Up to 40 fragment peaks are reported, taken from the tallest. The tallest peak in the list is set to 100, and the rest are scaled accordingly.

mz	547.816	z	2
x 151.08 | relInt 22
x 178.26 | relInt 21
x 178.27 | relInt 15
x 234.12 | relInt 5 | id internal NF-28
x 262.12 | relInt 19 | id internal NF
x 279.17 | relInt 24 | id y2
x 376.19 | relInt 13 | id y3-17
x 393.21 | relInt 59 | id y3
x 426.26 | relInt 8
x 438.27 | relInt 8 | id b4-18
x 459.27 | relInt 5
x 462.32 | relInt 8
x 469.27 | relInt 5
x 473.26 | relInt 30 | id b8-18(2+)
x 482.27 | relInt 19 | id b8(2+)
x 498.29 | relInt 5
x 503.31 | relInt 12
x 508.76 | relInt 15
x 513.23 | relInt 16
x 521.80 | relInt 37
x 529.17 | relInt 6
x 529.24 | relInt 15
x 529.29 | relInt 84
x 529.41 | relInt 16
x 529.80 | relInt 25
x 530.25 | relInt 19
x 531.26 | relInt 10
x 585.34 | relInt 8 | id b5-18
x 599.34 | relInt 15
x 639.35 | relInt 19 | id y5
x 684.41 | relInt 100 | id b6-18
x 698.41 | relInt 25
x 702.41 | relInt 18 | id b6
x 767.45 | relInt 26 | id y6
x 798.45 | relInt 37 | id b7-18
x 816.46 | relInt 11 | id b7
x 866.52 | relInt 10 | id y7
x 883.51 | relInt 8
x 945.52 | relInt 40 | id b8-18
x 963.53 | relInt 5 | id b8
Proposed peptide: EVVKFVNFL (0.99)
Modifications: none
Formula: C54H83N11O13
Matched intensity: 54%
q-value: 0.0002
Protein: E3 ubiquitin ligase TRAF3IP2 (TRAF3IP2, O43734)
Residues: 423-431

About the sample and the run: The sample was sourced from Homo sapiens. Experimental condition: material: brain tumor tissue; clinical group: medulloblastoma; extract: HLA class I immunoprecipitation (W6/32). Data were acquired on peptides that had not been treated with a protease. MS2 spectra: CID, acquired on Orbitrap Fusion Lumos.